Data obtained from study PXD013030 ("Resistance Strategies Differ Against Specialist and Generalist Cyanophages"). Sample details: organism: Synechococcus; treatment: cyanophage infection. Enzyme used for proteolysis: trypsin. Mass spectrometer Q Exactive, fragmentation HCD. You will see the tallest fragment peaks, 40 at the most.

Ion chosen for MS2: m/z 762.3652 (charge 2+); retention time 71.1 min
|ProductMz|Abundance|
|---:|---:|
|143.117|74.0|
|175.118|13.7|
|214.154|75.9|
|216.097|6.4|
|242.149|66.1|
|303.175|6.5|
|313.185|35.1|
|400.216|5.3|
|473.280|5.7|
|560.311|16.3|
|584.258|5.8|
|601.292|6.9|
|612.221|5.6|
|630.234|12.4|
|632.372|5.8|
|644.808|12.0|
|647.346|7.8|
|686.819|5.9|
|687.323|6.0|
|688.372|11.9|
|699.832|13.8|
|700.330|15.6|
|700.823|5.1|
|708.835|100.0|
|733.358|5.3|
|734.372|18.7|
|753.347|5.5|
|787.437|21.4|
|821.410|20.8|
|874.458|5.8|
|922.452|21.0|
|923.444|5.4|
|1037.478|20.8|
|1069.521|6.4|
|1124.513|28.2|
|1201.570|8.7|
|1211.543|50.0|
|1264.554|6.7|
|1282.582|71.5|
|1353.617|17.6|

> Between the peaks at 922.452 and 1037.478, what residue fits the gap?
The peaks are 115.026 apart, matching aspartate (D) with residue mass 115.027.

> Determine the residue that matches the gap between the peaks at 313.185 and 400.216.
The distance between the peaks is 87.031, which fits the residue mass of serine (S), 87.032.

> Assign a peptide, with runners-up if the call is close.
[Carbamidomethyl]-LAASSDTSSSSGLQR - fairly high

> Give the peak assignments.
175.118 y1, 303.175 y2, 473.280 y4, 560.311 y5, 647.346 y6, 734.372 y7, 821.410 y8, 922.452 y9, 1037.478 y10, 1124.513 y11, 1211.543 y12, 1282.582 y13, 1353.617 y14, 242.149 b2, 313.185 b3, 400.216 b4, 584.258 b6-H2O, 143.117 a1, 214.154 a2

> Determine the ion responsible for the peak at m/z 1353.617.
The peak at m/z 1353.617 belongs to y14, i.e. the last 14 residues (AASSDTSSSSGLQR), charge 1+.

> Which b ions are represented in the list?
b2, b3 and b4.

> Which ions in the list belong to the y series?
y1, y2, y4, y5, y6, y7, y8, y9, y10, y11, y12, y13 and y14.